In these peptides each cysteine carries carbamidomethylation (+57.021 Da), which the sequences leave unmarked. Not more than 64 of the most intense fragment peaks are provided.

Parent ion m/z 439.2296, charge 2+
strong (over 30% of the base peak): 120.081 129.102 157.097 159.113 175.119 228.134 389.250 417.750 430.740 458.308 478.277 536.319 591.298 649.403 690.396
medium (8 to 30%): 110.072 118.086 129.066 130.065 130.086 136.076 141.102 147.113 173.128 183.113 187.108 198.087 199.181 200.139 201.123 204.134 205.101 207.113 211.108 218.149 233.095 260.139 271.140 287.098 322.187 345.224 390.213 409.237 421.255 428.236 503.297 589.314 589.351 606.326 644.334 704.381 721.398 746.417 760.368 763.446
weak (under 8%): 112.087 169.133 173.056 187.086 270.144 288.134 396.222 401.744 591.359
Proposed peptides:
1) GDNIGVFR (prob. 90%)
Elemental formula: C38H60N12O12 | Mass error: -0.8 ppm | Matched intensity: 14% | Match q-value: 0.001 | Protein: Protein involved in vacuole import and degradation (A0A0F7SHV4) | Position in protein: 533-540 | Taxon: Phaffia rhodozyma | Residues the ladder does not order: G1-D2
Explained peaks: imm R-NH3 = 112.087, imm F = 120.081, b2 = 173.056, y1 = 175.119, b3 = 287.098, y2 = 322.187, y3 = 421.255, y4 = 478.277, y5 = 591.359

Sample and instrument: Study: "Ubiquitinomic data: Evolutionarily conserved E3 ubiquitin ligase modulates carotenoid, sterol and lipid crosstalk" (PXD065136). The sample was obtained from Phaffia rhodozyma. The sample: strain: CBS 6938; genotype: wild type; material: cells; time: 12 h culture; extract: K-ε-GG ubiquitin remnant peptide enrichment. Cleaved with trypsin. Instrument used: Q Exactive HF-X. Fragmentation used: HCD.